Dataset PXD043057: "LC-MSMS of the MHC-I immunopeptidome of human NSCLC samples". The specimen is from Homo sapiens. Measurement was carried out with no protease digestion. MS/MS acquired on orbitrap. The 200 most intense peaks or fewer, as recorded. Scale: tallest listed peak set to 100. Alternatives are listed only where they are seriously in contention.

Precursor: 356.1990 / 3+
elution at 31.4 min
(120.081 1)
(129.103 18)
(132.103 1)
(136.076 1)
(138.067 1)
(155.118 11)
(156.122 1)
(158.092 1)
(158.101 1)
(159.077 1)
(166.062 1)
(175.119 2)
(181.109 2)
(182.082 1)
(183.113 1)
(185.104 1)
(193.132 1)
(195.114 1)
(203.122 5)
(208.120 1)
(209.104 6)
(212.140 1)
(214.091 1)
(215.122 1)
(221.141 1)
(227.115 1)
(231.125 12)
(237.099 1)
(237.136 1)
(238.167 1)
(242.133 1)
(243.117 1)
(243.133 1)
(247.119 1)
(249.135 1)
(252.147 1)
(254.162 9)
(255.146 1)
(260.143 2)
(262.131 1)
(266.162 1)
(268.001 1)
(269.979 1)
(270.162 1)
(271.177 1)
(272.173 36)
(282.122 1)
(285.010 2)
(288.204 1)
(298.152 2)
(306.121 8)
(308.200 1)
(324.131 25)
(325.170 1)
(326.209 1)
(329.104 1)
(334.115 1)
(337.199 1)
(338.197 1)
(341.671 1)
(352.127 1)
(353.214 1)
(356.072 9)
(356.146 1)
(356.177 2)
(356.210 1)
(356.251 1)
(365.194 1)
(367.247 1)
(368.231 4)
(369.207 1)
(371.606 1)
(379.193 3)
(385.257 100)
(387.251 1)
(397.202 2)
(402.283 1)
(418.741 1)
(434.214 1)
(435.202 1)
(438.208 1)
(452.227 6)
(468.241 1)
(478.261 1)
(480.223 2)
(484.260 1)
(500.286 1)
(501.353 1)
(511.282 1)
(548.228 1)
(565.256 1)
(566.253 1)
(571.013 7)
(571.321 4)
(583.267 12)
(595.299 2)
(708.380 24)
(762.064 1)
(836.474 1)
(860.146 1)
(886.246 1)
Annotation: 132.103 = y1 | 181.109 = int. HA-CO | 193.132 = y3 2+ | 203.122 = a2 | 209.104 = int. HA | 238.167 = int. KH-CO | 242.133 = y4-NH3 2+ | 254.162 = int. PR | 260.143 = int. MK | 266.162 = int. KH | 271.177 = y2-NH3 | 288.204 = y2 | 324.131 = int. HAD | 337.199 = int. KHA | 341.671 = b6 2+ | 367.247 = y3-H2O | 368.231 = y3-NH3 | 385.257 = y3 | 397.202 = int. MKH | 418.741 = y7 2+ | 452.227 = int. KHAD | 468.241 = b8 2+ | 478.261 = b4-H2O | 484.260 = y8 2+ | 500.286 = y4 | 571.321 = y5 | 708.380 = y6 | 836.474 = y7
Match: VMKHADPRI
Conf.: confident, 99%
Modifications: none
Formula: C46H79N15O12S
Theoretical neutral mass: 1065.5753 Da
Share of listed intensity explained: 55%
Bonds covered: 8 of 8
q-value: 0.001
Organism: Homo sapiens